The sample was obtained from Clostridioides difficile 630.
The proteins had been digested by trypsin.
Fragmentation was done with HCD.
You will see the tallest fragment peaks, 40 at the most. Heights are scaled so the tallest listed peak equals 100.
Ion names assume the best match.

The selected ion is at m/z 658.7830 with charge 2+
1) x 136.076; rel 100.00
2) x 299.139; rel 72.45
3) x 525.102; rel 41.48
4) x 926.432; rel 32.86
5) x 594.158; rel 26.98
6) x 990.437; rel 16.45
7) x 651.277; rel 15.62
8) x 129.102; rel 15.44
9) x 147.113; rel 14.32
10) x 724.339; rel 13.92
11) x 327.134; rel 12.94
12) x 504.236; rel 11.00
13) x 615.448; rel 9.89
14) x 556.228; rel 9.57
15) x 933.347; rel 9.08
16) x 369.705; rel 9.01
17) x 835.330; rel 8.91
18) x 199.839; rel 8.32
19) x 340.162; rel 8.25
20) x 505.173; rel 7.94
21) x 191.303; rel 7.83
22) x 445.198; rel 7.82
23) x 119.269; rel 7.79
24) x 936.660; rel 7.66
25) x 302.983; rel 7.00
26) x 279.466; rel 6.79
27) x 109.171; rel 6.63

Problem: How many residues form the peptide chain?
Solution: 11 amino acid residues.

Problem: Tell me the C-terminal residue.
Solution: Lysine, written K.

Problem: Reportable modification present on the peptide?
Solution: Yes - oxidation on M6.

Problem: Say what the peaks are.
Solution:
* 147.11 = y1
* 504.24 = y5
* 651.28 = y6
* 445.20 = y8(2+)
* 990.44 = y9
* 327.13 = b2
* 129.10 = y1-18
* 724.34 = y7-64
* 926.43 = y9-64
* 299.14 = a2
* 340.16 = int(TTH)
* 136.08 = Imm-Y

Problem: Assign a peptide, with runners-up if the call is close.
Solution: YYTTHM(+15.99)NAGDK
Est. probability: 99%
Other candidates: none in contention

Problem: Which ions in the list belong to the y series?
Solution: y1, y5, y6, y8 and y9.